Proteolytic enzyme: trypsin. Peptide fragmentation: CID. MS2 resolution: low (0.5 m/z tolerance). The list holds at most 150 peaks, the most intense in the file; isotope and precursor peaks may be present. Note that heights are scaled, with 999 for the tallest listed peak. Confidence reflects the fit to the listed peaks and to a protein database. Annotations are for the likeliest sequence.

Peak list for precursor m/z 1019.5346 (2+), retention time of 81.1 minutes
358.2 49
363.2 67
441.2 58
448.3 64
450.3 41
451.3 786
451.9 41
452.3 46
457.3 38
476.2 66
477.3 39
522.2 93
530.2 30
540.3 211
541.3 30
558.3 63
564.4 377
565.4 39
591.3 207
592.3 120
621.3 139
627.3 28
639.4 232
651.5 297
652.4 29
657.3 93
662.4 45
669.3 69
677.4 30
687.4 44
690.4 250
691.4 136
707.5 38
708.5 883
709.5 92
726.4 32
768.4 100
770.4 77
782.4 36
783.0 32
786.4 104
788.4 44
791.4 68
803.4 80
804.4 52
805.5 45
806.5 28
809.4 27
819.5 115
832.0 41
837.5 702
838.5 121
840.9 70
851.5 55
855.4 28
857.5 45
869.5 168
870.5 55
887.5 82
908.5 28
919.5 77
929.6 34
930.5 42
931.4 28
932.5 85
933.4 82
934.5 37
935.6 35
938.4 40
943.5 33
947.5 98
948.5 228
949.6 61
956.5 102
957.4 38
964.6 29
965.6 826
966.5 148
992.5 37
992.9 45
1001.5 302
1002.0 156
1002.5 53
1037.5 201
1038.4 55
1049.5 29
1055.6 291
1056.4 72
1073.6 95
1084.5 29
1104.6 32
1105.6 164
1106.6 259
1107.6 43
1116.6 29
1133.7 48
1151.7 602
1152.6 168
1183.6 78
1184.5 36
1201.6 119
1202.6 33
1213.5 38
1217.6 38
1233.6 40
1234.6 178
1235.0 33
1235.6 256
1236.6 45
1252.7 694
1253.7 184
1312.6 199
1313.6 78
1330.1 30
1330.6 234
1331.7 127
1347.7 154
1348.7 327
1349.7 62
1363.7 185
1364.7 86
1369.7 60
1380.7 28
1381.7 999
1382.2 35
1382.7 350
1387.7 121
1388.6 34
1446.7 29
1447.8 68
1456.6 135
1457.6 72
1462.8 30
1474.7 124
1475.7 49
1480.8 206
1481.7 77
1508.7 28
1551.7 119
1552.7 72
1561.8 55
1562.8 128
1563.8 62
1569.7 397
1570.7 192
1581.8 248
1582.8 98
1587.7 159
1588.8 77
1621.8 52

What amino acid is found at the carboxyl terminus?
That is lysine (K).

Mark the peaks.
358.2 (b3) | 451.3 (y1) | 457.3 (b4) | 530.2 (a5) | 540.3 (b5-H2O) | 541.3 (b5-H2O 13C) | 558.3 (b5) | 564.4 (y2) | 565.4 (y2 13C) | 639.4 (b6-H2O) | 651.5 (y3) | 652.4 (y3 13C) | 657.3 (b6) | 708.5 (y4) | 709.5 (y4 13C) | 768.4 (b7-H2O) | 786.4 (b7) | 819.5 (y5-H2O) | 837.5 (y5) | 838.5 (y5 13C) | 869.5 (b8-H2O) | 870.5 (b8-H2O 13C) | 887.5 (b8) | 947.5 (y6-H2O) | 948.5 (y6-NH3) | 949.6 (y6-NH3 13C) | 965.6 (y6) | 966.5 (y6 13C) | 1055.6 (b9-H2O) | 1056.4 (b9-H2O 13C) | 1073.6 (b9) | 1133.7 (y7-H2O) | 1151.7 (y7) | 1152.6 (y7 13C) | 1183.6 (b10-H2O) | 1201.6 (b10) | 1202.6 (b10 13C) | 1235.6 (y8-NH3) | 1236.6 (y8-NH3 13C) | 1252.7 (y8) | 1253.7 (y8 13C) | 1312.6 (b11-H2O) | 1330.6 (b11) | 1331.7 (b11 13C) | 1363.7 (y9-H2O) | 1369.7 (b12-H2O) | 1381.7 (y9) | 1387.7 (b12) | 1388.6 (b12 13C) | 1446.7 (a13) | 1456.6 (b13-H2O) | 1462.8 (y10-H2O) | 1474.7 (b13) | 1475.7 (b13 13C) | 1480.8 (y10) | 1481.7 (y10 13C) | 1569.7 (b14-H2O) | 1581.8 (y11) | 1582.8 (y11 13C) | 1587.7 (b14) | 1588.8 (b14 13C)

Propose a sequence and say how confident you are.
EEVVTVETWQEGSLK[+304.2071] (almost certain)

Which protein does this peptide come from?
Glutathione S-transferase P (GSTP1, P09211), residues 31 to 45.

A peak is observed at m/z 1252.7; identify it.
Ion y8 is the peak at m/z 1252.7: the last 8 residues (TWQEGSLK), charge 1+.

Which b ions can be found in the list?
b3, b4, b5, b6, b7, b8, b9, b10, b11, b12, b13 and b14.

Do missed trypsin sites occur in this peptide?
None.